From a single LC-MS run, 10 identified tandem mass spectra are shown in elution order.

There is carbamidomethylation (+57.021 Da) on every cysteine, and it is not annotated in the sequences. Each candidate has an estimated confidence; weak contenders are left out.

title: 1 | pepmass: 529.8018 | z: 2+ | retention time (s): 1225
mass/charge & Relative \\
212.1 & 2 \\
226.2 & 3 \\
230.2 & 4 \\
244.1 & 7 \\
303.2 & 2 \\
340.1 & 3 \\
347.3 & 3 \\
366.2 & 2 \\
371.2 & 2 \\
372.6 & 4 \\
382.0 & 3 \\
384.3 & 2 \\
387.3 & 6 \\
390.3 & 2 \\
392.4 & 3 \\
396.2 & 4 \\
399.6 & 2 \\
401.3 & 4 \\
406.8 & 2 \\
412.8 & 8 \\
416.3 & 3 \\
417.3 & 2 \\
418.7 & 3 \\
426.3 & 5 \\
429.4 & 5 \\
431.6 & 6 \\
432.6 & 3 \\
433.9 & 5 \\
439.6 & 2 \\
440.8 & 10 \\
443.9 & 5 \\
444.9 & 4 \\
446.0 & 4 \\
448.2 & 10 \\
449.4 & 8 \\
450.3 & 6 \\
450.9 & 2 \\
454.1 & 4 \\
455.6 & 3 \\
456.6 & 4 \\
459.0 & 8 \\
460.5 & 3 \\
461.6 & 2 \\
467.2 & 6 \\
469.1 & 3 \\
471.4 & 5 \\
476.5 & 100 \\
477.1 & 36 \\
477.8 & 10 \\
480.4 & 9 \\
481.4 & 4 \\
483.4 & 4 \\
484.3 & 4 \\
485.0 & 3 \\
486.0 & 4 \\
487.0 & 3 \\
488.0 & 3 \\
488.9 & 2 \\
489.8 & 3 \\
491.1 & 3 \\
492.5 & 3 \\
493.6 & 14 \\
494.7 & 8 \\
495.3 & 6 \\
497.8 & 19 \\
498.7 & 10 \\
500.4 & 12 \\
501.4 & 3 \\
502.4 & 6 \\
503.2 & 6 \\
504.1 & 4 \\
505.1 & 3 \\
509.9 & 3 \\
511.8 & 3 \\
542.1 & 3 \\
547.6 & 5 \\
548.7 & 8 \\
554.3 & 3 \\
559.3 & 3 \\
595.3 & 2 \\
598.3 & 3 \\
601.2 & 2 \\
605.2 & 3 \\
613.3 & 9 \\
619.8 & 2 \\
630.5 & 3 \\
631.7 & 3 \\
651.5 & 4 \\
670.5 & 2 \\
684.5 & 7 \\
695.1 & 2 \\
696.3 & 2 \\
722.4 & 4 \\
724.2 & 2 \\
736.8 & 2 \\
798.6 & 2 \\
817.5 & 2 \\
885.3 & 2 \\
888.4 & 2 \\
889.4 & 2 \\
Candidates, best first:
#1 VAGM(+15.99)AIAGKPK: 90%
Formula: C46H83N13O13S | Mass error: -6.0 ppm
Marked peaks: 244.1 (y2); 429.4 (y4); 480.4 (y10^2+); 500.4 (y5); 501.4 (y5 M+1); 559.3 (b6); 613.3 (y6); 684.5 (y7)

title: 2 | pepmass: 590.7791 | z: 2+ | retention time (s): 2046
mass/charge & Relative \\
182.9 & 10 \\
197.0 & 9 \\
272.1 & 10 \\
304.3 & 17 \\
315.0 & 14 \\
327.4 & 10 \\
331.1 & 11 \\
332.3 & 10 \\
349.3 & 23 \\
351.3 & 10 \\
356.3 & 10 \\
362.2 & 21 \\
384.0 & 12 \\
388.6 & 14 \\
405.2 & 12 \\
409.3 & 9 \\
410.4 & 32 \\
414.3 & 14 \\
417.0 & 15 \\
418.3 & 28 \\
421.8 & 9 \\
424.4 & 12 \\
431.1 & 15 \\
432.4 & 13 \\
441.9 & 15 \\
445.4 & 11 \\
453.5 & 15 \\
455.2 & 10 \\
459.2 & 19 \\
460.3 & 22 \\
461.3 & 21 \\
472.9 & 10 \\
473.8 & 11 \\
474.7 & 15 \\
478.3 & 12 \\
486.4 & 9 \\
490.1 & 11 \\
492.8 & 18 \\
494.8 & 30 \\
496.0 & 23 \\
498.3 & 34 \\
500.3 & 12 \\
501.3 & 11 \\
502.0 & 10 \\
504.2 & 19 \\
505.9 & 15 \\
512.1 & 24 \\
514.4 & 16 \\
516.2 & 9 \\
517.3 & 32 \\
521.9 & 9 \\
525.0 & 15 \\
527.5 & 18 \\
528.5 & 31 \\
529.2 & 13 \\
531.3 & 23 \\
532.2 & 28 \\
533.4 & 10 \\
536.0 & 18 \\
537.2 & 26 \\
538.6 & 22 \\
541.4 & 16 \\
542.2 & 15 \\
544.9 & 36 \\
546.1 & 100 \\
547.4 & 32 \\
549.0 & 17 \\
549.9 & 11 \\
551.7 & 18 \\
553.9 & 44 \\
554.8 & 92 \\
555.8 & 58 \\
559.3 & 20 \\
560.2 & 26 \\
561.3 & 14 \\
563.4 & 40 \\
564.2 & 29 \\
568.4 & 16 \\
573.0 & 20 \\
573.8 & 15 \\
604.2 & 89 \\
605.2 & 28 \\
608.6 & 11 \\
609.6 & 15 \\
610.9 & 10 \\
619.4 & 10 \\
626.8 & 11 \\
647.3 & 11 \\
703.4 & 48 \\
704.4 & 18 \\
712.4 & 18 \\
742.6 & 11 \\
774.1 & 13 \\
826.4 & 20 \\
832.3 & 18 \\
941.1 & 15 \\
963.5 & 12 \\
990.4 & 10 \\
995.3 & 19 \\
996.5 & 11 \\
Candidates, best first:
#1 QGYEVSVNER: 99%
Formula: C49H77N15O19 | Mass error: -7.1 ppm
Marked peaks: 304.3 (y2); 331.1 (b3-18); 349.3 (b3); 418.3 (y3); 460.3 (b4-18); 478.3 (b4); 498.3 (y8^2+); 517.3 (y4); 559.3 (b5-18); 604.2 (y5); 605.2 (y5 M+1); 647.3 (b6-17); 703.4 (y6); 704.4 (y6 M+1); 832.3 (y7); 995.3 (y8); 996.5 (y8 M+1)

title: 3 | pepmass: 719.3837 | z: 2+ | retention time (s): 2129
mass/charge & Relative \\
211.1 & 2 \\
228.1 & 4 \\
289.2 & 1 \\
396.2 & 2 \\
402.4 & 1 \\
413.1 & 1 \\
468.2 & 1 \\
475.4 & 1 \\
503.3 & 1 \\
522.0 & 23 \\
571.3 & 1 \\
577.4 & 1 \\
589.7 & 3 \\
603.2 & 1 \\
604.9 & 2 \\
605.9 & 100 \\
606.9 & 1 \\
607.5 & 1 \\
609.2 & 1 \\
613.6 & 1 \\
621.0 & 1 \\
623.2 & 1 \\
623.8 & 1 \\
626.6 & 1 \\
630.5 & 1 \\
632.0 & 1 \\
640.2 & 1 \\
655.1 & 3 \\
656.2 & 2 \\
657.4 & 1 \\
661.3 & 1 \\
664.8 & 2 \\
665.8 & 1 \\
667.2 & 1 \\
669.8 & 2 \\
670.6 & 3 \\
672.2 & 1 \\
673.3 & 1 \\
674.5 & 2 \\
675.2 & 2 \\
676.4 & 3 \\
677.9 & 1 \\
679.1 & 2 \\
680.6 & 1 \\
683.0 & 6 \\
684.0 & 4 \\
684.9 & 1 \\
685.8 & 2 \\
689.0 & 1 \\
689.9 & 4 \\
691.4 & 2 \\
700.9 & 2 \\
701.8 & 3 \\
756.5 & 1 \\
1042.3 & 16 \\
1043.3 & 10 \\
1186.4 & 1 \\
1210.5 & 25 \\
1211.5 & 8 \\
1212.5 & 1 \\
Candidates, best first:
#1 VQPAPGQSGIDAAVK: 90%
Formula: C62H104N18O21 | Mass error: -6.6 ppm
Marked peaks: 522.0 (y11^2+); 605.9 (y13^2+); 655.1 (y7-18); 656.2 (y7-18 M+1); 669.8 (y14^2+); 1042.3 (y11); 1043.3 (y11 M+1); 1210.5 (y13); 1211.5 (y13 M+1)

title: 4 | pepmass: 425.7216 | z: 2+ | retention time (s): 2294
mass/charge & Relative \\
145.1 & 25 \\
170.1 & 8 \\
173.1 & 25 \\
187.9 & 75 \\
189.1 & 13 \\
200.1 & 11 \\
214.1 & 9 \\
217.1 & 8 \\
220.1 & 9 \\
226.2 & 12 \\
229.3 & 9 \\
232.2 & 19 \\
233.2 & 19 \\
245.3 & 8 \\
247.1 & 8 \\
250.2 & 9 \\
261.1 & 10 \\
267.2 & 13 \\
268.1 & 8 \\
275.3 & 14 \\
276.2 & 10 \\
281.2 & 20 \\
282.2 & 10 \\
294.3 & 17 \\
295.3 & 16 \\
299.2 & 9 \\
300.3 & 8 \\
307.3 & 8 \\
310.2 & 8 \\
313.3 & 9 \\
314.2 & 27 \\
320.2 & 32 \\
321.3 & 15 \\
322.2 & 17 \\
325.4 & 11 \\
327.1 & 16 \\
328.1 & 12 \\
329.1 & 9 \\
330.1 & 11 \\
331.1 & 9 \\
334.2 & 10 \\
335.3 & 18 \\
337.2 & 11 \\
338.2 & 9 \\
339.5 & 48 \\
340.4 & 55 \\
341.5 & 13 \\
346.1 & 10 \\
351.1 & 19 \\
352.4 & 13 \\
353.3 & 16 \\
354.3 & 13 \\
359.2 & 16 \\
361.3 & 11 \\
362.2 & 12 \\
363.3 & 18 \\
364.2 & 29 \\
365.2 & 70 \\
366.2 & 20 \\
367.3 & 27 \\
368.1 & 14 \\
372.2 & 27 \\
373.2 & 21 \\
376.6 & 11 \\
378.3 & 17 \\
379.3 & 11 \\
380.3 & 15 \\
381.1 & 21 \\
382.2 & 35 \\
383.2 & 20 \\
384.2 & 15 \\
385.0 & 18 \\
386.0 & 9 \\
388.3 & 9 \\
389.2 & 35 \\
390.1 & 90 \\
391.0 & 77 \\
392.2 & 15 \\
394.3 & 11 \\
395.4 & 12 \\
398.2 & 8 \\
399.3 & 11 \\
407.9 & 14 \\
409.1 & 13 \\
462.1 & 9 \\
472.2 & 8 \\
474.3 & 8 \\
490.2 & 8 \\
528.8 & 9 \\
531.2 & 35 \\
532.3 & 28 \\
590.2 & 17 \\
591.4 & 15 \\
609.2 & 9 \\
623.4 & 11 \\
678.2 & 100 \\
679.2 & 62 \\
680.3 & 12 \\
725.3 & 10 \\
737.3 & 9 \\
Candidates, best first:
#1 TAFGLEGR: 90%
Formula: C37H59N11O12 | Mass error: -6.8 ppm
Marked peaks: 145.1 (a2); 173.1 (b2); 232.2 (y2); 320.2 (b3); 339.5 (y6^2+); 359.2 (b4-18); 472.2 (b5-18); 474.3 (y4); 490.2 (b5); 531.2 (y5); 678.2 (y6)

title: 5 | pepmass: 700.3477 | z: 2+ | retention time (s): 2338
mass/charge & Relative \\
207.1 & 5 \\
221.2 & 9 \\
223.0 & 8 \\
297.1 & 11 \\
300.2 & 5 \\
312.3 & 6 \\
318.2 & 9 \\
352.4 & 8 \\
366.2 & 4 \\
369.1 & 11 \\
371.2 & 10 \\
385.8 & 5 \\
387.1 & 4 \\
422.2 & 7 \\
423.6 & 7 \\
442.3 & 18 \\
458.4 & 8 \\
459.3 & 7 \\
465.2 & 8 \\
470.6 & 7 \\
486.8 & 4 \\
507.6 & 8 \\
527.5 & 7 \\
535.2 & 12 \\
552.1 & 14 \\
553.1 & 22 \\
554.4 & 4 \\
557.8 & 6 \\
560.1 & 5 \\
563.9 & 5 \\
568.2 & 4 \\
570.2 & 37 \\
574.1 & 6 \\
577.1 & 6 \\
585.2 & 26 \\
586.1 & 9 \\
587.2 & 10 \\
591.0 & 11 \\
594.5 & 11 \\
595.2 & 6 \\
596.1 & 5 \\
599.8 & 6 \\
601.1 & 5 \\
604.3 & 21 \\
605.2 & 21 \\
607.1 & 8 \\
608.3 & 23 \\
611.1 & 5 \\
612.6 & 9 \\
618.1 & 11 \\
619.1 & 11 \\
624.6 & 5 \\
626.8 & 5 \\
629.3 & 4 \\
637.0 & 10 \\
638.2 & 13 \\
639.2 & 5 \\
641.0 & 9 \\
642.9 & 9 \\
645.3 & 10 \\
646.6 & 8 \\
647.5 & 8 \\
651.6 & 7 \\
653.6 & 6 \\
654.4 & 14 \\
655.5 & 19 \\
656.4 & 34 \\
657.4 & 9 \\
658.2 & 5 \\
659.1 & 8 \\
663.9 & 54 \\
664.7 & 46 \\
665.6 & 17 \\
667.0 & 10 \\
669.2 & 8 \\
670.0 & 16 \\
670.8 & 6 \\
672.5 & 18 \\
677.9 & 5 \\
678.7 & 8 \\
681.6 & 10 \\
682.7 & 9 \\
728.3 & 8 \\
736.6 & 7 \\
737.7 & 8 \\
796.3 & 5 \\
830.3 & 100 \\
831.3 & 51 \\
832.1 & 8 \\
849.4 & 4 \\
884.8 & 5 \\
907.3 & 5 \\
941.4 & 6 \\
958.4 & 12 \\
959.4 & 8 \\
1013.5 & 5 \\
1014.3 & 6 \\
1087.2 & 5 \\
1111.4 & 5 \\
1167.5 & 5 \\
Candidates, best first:
#1 LEAQQPEPFANR: 99%
Formula: C61H94N18O20 | Mass error: -5.9 ppm
Marked peaks: 553.1 (b5-17); 570.2 (b5); 604.3 (y5); 796.3 (b7); 830.3 (y7); 831.3 (y7 M+1); 941.4 (y8-17); 958.4 (y8); 959.4 (y8 M+1); 1111.4 (b10)

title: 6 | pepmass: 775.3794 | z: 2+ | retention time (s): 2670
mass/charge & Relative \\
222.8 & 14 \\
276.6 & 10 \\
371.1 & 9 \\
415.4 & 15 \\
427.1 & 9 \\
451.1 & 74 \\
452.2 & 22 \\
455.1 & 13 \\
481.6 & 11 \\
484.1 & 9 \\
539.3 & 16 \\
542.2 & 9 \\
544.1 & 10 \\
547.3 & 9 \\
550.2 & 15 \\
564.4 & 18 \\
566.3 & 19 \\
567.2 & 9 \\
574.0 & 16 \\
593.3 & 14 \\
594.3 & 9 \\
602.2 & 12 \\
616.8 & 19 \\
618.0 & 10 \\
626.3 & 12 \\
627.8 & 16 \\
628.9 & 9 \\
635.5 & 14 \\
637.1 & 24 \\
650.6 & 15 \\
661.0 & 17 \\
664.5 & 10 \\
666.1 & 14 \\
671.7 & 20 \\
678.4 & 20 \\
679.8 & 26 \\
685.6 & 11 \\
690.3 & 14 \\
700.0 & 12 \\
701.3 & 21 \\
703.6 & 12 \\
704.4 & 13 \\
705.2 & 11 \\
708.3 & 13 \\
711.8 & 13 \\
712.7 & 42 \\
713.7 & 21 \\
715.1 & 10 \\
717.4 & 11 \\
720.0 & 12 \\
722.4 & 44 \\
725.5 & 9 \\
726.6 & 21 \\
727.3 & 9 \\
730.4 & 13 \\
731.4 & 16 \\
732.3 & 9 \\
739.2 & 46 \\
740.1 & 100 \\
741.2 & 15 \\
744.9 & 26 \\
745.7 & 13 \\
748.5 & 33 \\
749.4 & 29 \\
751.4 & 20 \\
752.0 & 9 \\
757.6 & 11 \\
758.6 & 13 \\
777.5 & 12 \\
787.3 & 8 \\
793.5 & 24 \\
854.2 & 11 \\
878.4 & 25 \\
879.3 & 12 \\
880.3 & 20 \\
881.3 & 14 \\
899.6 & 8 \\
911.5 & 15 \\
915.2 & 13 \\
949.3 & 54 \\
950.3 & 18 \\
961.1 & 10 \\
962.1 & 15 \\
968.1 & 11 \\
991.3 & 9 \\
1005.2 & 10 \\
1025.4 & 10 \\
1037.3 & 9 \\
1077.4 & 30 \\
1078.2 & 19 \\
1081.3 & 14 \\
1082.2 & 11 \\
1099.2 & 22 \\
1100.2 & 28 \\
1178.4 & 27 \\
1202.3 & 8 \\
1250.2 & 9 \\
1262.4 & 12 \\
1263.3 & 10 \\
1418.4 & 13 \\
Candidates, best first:
#1 GGADATQADQAIYLR: 99%
Formula: C65H104N20O24 | Mass error: -5.8 ppm
Marked peaks: 451.1 (y3); 452.2 (y3 M+1); 455.1 (b6-18); 539.3 (y9^2+); 787.3 (b9); 878.4 (y7); 879.3 (y7 M+1); 915.2 (b10); 949.3 (y8); 950.3 (y8 M+1); 1077.4 (y9); 1078.2 (y9 M+1); 1081.3 (b12-18); 1082.2 (b12-18 M+1); 1178.4 (y10); 1262.4 (b13); 1263.3 (b13 M+1)

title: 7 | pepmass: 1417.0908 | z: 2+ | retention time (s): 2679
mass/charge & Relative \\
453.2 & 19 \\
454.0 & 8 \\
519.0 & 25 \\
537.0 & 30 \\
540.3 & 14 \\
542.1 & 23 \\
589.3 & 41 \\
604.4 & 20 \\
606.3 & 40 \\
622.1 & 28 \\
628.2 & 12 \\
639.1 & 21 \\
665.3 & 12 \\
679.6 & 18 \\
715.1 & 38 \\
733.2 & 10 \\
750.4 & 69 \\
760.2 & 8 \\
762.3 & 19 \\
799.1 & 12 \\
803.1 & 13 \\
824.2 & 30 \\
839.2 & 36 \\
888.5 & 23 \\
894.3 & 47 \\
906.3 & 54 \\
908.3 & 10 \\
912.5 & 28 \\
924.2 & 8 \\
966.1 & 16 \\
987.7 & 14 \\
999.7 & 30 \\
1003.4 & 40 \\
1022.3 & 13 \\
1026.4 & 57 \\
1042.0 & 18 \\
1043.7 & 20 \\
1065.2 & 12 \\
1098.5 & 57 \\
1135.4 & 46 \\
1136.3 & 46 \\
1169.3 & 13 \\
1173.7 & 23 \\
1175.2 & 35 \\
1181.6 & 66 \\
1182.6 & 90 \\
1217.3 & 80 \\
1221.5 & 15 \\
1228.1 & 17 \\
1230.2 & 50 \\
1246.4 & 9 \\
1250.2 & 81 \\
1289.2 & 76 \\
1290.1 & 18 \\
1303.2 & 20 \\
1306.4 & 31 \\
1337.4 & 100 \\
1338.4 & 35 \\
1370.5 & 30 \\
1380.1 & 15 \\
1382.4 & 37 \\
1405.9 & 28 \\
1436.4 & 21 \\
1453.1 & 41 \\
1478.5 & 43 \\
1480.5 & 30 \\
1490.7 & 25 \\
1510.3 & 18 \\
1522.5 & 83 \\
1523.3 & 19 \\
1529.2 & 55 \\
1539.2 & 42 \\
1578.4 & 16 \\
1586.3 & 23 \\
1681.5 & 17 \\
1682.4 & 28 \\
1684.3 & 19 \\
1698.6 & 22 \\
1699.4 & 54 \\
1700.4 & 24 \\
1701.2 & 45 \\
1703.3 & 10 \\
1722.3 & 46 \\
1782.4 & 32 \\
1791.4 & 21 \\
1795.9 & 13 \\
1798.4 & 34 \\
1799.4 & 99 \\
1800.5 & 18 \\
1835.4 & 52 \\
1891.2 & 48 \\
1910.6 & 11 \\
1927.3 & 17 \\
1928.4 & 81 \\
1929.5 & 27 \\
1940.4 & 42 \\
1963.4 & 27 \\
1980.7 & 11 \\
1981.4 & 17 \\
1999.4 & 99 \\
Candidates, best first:
#1 QAEAAPAPVAEVCSDSDNDGVCDNVDK: 90%
Formula: C112H177N33O49S2 | Mass error: -5.1 ppm
Marked peaks: 453.2 (b5-18); 622.1 (b7-17); 639.1 (b7); 750.4 (y6); 906.3 (y8 or b10); 999.7 (y18^2+); 1135.4 (y10); 1217.3 (y23^2+); 1250.2 (y11); 1337.4 (y12); 1338.4 (y12 M+1); 1478.5 (b15-18); 1539.2 (y14); 1681.5 (b17-17 or y15-18); 1682.4 (y15-17); 1698.6 (b17); 1699.4 (y15); 1700.4 (y15 M+1); 1798.4 (y16); 1910.6 (b19-17 or y17-17); 1980.7 (y18-18)

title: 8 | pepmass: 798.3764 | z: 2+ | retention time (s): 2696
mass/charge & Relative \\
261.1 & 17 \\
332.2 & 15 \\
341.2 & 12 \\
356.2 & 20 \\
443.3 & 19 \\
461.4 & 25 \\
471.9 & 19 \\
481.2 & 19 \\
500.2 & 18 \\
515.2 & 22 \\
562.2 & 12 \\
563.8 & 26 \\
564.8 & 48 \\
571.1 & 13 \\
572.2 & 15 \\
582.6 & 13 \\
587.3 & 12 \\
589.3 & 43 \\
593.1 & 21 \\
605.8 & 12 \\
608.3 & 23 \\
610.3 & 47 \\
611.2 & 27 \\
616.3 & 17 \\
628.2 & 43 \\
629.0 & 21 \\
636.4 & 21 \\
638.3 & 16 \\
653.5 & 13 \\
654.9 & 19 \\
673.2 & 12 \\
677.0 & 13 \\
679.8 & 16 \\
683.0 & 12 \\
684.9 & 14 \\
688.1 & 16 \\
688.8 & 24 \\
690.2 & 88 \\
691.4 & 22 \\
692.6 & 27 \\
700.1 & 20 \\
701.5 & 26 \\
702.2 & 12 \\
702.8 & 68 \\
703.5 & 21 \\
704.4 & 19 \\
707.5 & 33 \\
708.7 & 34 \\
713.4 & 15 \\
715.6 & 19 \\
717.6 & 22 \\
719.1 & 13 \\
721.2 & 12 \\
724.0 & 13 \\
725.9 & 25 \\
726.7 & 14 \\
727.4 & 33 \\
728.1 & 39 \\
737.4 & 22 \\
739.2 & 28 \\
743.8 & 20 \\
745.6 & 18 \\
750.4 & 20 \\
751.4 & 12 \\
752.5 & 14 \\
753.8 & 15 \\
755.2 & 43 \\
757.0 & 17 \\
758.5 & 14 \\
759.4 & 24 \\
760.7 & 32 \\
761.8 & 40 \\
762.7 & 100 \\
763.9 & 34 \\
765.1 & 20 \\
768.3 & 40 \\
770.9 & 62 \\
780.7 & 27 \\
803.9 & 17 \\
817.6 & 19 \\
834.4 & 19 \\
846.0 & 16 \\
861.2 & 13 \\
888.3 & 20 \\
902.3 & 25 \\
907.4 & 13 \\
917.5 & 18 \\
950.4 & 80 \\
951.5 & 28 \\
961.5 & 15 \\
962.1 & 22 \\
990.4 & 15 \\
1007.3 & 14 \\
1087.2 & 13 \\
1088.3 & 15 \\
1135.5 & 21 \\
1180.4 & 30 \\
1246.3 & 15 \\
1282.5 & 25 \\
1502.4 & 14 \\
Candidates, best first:
#1 ANETTEFLTQEANK: 99%
Formula: C67H106N18O27 | Mass error: -5.8 ppm
Marked peaks: 261.1 (y2); 332.2 (y3); 500.2 (b5-17); 589.3 (y5); 628.2 (b6-18); 673.2 (y6-17); 690.2 (y6); 691.4 (y6 M+1); 762.7 (y13^2+); 888.3 (b8-18); 950.4 (y8); 951.5 (y8 M+1); 990.4 (b9-17); 1007.3 (b9); 1135.5 (b10); 1180.4 (y10)

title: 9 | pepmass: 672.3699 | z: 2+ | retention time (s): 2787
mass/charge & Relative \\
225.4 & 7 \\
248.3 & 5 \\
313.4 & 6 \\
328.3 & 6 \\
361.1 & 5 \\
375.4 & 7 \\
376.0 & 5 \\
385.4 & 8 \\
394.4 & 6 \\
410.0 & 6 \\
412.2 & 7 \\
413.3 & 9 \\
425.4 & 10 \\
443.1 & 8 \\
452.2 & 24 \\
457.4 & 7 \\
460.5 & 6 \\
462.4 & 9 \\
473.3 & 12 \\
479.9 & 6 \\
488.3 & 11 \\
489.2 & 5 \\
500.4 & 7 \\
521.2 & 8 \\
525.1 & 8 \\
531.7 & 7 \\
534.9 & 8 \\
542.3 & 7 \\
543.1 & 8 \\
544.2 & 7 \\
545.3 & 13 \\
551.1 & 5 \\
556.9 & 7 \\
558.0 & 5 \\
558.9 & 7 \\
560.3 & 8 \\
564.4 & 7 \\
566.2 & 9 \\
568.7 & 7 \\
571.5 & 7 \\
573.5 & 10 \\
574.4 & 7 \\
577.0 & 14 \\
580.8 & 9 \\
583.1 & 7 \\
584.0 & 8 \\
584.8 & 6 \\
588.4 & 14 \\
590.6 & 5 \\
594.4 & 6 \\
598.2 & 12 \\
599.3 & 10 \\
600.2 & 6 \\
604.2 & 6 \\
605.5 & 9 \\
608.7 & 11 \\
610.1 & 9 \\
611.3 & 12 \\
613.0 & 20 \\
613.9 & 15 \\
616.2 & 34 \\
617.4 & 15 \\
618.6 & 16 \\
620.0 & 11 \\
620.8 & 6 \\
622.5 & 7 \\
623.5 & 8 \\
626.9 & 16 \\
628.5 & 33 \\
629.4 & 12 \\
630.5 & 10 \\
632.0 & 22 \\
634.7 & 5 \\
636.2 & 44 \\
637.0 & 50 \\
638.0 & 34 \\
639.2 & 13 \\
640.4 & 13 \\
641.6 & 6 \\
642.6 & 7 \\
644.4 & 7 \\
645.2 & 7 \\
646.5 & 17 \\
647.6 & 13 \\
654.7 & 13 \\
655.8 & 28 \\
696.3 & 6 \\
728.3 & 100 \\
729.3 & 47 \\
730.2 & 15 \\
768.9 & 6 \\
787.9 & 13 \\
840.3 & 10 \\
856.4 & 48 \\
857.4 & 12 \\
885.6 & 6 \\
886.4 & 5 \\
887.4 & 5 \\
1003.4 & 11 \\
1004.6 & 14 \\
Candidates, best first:
#1 VGLAFQPASAQVR: 99%
Formula: C60H98N18O17 | Mass error: -7.8 ppm
Marked peaks: 473.3 (y4); 488.3 (b5); 542.3 (y5-18); 560.3 (y5); 598.2 (b6-18); 616.2 (b6); 617.4 (b6 M+1); 696.3 (b7-17); 728.3 (y7); 729.3 (y7 M+1); 856.4 (y8); 857.4 (y8 M+1); 1003.4 (y9)

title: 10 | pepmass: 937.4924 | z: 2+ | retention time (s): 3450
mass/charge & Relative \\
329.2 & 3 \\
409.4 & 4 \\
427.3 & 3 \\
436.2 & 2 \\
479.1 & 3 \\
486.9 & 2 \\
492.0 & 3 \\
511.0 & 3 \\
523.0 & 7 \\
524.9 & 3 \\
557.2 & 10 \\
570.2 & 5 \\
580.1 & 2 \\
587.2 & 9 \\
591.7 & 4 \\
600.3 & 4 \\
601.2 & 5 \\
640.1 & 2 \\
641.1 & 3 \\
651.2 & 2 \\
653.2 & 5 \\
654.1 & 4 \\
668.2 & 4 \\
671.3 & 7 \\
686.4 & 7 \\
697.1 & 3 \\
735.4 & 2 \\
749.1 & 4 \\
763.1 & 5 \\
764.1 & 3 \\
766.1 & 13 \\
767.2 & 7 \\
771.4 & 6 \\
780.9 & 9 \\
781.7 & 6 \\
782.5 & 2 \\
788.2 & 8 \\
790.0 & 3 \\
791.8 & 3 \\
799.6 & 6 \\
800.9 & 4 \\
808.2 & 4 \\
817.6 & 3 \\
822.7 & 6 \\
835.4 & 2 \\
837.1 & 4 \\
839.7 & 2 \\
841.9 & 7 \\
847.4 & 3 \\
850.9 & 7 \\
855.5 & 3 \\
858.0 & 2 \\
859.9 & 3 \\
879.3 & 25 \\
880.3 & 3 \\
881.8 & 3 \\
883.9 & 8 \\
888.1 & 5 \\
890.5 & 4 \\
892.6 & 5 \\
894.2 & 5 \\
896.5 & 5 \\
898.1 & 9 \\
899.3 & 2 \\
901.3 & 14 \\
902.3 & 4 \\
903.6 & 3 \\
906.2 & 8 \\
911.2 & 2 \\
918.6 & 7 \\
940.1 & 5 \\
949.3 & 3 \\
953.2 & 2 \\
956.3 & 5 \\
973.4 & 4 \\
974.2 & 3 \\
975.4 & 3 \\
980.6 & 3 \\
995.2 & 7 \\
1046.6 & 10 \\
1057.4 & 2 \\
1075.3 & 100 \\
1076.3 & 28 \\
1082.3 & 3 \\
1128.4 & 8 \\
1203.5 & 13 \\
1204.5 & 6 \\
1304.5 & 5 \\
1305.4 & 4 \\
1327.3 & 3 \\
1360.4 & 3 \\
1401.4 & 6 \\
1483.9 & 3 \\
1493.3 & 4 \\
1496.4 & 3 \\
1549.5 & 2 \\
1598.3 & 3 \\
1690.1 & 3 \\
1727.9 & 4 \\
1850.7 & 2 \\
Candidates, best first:
#1 IVIEDTQPVLDAGSFAAK: 99%
Formula: C84H136N20O28 | Mass error: -7.0 ppm
Marked peaks: 436.2 (y4); 523.0 (y5); 570.2 (b5); 580.1 (y6); 651.2 (y7); 653.2 (b6-18); 671.3 (b6); 749.1 (y8-17); 766.1 (y8); 767.2 (y8 M+1); 771.4 (a7); 879.3 (y9 or b8-17); 896.5 (b8); 995.2 (b9); 1057.4 (y11-18); 1075.3 (y11); 1076.3 (y11 M+1); 1203.5 (y12); 1204.5 (y12 M+1); 1304.5 (y13); 1305.4 (y13 M+1); 1401.4 (y14-18)

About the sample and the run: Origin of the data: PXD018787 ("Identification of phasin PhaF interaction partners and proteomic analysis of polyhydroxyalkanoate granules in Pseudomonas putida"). Source organism: Pseudomonas putida KT2440. Sample details: strain: KT2440; material: PHA granules; medium: M63 nitrogen-limited minimal medium with 15 mM sodium octanoate; time: 24 hours; extract: glycerol gradient granule isolation. Protein digestion was performed with trypsin. Setup: LTQ Orbitrap Velos, CID. The fragment scans are low resolution (about ±0.5 m/z).